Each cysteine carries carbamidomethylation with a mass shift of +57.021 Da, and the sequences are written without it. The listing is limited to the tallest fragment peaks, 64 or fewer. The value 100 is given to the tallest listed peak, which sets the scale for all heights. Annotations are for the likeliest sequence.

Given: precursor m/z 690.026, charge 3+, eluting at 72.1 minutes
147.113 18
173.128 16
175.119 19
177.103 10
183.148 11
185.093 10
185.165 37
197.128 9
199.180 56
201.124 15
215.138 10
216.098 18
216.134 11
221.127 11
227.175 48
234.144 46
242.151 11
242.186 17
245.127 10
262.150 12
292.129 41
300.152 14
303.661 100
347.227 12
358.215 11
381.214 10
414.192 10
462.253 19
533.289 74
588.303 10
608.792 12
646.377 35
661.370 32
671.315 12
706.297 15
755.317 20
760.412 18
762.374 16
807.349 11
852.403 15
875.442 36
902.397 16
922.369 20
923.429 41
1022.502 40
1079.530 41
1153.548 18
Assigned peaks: 147.113 -> y1 +K | 234.144 -> y2 +S | 347.227 -> y3 +L | 462.253 -> y4 +D | 533.289 -> y5 +A | 646.377 -> y6 +I | 760.412 -> y7 +N | 875.442 -> y8 +D | 1022.502 -> y9 +F | 1079.530 -> y10 +G | 242.186 -> b2 +IK | 216.134 -> y2-H2O | 588.303 -> b10-H2O++ | 852.403 -> b15-H2O++ | 300.152 -> int. IAD
Possible peptides:
1) IKYQLQSQGFDNIADLSK - secure
Theoretical neutral mass: 2067.0637 Da
Order taken from the database: I1-K2, Y3-Q8

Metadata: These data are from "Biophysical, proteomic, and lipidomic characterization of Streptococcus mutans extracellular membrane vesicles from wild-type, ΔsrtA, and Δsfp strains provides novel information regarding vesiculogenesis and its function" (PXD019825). Sample from Streptococcus mutans serotype C. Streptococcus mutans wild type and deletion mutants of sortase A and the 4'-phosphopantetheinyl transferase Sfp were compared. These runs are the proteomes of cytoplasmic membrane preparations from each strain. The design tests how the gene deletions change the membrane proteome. Bligh and Dyer protein extraction, trypsin/Lys-C digestion, nanoLC on C18 with a 260 min gradient, Q Exactive HF Orbitrap, label-free, data-dependent acquisition. Experimental condition: material: cytoplasmic membrane; medium: Terleckyj defined medium; genotype: wild type. Protease for the digest: trypsin. Acquired on Q Exactive HF.